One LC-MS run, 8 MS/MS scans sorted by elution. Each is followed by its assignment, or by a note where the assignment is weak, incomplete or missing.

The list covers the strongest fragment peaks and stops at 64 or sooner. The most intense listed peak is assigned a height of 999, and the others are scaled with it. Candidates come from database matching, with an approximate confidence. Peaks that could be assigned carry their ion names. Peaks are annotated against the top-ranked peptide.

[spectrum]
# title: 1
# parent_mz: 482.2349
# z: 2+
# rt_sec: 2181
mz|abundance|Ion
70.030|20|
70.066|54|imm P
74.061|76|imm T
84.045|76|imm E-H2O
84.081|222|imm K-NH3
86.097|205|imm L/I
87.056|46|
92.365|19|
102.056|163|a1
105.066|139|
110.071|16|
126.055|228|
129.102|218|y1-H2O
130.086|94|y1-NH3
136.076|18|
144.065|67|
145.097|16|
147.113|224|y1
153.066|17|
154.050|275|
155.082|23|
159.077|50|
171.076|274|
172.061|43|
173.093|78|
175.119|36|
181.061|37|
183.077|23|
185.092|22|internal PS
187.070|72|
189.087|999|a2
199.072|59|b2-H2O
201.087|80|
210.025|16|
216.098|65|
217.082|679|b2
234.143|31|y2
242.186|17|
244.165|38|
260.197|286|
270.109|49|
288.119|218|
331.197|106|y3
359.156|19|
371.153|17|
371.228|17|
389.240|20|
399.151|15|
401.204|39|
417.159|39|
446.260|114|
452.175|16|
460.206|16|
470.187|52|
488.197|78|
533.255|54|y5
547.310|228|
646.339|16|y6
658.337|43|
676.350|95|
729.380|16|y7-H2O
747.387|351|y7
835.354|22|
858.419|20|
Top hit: ESTLSDPSK
Chance of being right: 0.85
Runners-up: anything else 0.15
Likely also present: SQAETGEIK/2 at m/z 481.74, with b2 216.098, y2 260.197, y3 389.240, y4 446.260, y5 547.310, y6 676.350

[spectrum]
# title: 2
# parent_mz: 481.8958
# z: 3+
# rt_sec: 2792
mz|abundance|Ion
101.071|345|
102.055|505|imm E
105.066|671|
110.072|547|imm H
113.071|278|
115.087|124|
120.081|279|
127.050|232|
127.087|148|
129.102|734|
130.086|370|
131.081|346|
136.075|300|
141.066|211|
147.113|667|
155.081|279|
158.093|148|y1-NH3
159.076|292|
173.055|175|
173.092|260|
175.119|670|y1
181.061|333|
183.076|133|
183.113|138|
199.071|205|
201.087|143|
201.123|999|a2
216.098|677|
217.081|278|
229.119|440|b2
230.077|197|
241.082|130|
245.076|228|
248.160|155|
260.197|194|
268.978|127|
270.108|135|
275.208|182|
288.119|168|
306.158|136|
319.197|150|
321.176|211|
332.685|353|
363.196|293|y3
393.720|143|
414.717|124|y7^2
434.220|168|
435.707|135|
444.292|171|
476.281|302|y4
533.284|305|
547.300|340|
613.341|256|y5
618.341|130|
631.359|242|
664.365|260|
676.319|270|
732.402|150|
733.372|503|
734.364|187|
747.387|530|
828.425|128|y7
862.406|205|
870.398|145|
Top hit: LDEEENTHISTR
Chance of being right: 0.99

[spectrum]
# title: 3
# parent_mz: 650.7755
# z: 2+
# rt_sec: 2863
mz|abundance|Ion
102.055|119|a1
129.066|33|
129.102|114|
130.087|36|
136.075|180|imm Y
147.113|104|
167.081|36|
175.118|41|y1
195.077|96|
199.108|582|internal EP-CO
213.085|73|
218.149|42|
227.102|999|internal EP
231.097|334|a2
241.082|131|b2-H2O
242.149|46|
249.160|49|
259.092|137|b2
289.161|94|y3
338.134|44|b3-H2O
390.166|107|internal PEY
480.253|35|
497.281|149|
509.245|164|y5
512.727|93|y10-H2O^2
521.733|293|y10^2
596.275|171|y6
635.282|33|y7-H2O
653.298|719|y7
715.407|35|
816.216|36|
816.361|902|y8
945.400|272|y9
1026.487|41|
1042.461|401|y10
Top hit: EEPEYGSGYGGR
Chance of being right: 0.99

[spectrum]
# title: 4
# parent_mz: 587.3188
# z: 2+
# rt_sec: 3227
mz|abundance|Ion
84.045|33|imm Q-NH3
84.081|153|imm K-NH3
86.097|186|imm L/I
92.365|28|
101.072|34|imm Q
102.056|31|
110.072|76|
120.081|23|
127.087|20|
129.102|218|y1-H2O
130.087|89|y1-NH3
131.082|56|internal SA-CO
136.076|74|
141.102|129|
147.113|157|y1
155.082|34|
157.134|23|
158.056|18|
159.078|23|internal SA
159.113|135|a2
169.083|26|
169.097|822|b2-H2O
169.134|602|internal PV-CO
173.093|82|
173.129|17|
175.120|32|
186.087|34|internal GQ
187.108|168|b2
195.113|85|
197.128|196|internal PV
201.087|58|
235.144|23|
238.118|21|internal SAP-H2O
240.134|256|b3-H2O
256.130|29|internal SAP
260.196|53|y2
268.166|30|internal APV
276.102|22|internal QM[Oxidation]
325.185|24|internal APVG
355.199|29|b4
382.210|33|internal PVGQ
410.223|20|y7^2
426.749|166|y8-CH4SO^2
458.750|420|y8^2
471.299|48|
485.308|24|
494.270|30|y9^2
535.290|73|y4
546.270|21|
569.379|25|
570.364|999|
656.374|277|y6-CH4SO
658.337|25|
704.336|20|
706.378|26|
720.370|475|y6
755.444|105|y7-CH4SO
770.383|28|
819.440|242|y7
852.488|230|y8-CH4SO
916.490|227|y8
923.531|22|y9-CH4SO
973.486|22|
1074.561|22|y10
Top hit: VSAPVGQM[Oxidation]QLK
Chance of being right: 0.99

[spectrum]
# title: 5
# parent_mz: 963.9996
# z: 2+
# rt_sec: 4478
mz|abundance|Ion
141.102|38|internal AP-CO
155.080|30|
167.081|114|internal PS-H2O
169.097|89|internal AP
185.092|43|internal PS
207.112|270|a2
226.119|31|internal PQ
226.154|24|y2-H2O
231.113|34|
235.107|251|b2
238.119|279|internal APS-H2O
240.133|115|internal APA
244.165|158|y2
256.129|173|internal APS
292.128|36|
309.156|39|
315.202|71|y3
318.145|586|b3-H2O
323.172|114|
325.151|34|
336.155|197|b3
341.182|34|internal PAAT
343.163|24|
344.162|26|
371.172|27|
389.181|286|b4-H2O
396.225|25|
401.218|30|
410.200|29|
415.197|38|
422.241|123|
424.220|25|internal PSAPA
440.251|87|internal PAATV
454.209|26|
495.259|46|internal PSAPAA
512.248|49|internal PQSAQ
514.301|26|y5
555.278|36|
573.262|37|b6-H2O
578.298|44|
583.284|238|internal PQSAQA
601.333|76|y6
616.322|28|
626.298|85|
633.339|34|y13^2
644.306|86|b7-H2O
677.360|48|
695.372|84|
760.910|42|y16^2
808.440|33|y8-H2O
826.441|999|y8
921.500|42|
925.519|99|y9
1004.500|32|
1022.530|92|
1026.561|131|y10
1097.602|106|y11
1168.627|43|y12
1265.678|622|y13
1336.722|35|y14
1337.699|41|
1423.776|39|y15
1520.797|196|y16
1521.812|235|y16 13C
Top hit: SFTAPSAPAATVPQSAQAPK
Chance of being right: 0.99

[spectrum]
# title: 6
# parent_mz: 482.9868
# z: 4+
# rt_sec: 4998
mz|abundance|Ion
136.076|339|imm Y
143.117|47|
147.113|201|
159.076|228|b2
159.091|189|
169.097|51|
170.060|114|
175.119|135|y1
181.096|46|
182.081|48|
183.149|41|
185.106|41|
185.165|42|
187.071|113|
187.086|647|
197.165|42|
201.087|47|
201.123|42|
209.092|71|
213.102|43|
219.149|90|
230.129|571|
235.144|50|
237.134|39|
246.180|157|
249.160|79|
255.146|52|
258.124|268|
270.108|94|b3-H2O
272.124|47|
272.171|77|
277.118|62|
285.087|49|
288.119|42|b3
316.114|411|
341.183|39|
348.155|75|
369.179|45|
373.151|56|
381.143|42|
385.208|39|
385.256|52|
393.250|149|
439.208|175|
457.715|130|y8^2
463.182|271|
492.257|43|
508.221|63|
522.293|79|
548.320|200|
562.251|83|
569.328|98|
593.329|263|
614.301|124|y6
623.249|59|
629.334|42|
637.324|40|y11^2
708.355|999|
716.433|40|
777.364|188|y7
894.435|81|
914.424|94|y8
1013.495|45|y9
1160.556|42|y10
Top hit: SAEPGDVLFVHYSGHGTR
Chance of being right: 0.99

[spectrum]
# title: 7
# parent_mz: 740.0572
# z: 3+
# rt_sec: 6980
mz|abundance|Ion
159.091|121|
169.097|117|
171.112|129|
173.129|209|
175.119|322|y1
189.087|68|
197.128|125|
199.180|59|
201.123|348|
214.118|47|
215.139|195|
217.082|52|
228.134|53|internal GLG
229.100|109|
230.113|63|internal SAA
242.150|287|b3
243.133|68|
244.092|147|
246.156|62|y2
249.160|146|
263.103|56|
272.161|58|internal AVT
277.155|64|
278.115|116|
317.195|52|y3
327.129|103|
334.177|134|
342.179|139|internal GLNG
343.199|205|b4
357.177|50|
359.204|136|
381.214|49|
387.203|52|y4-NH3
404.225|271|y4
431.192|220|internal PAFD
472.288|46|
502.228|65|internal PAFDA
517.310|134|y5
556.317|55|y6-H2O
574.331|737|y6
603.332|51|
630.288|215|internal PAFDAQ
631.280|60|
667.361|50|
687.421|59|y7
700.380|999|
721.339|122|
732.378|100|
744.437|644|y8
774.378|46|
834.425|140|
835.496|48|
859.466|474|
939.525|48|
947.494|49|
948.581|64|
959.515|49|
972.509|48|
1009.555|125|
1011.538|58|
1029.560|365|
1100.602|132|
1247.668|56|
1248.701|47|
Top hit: AAVTPAFDAQFAGLNGLGISAAR
Chance of being right: 0.90

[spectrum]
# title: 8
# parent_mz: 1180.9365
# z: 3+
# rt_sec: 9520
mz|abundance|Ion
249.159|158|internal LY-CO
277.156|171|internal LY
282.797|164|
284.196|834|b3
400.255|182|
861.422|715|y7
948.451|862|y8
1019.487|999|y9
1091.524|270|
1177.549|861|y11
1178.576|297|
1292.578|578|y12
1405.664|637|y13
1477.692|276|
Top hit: GILYVDEVNLLDDHLVDVLLDSAASGWNTVER
Chance of being right: 0.60
Runners-up: anything else 0.40

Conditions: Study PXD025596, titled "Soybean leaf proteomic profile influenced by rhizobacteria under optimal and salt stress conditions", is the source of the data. Sample from Glycine max. Experimental condition: material: leaf; setting: growth chamber, vermiculite; time: 28 days after planting. Protein cleavage by trypsin. Data acquired on Q Exactive HF.